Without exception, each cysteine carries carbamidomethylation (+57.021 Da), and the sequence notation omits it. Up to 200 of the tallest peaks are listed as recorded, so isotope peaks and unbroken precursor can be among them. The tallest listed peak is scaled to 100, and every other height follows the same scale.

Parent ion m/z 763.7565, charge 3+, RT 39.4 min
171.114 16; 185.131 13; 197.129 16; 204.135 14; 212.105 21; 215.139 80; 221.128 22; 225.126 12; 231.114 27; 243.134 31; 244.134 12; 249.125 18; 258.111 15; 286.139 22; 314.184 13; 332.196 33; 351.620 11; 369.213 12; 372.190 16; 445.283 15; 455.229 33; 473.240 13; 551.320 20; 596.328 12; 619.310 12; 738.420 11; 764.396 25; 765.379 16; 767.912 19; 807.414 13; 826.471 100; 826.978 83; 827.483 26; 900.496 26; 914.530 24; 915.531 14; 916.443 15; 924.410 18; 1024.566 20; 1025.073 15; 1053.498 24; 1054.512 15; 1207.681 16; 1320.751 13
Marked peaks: y2 204.135, y3 332.196, y4 445.283, y9 914.530, y15(2+) 826.471, b2 243.134, y3-18 314.184, b2-18 225.126, b3-18 372.190, b4-18 473.240, b14-17(2+) 807.414, a2 215.139, int. FT-28 221.128, int. FT-18 231.114, int. FT 249.125, int. IPTG 369.213, int. PIEERI 738.420, y15(2+) iso1 826.978, y15(2+) iso2 827.483, y9 iso1 915.531
Candidates: {"EIFTFPIEERIPTGTLIQGK": 0.90}
PTMs: none
Formula: C106H169N25O31
Precursor mass error: +2.6 ppm
Matched intensity: 58%
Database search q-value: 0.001
Order not shown by the fragments: E1-I2, F3-F5, P6-I11, P12-L16, G19-K20

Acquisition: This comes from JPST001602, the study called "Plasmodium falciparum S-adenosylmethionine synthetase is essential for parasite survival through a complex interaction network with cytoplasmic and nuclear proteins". Recorded for this sample: organism: Plasmodium falciparum; strain: NF54; extract: streptavidin pull-down of biotinylated proteins; method: nanoLC-MS/MS Orbitrap Exploris 480 DDA positive mode. The sample was digested using trypsin. The experiment used HCD for fragmentation.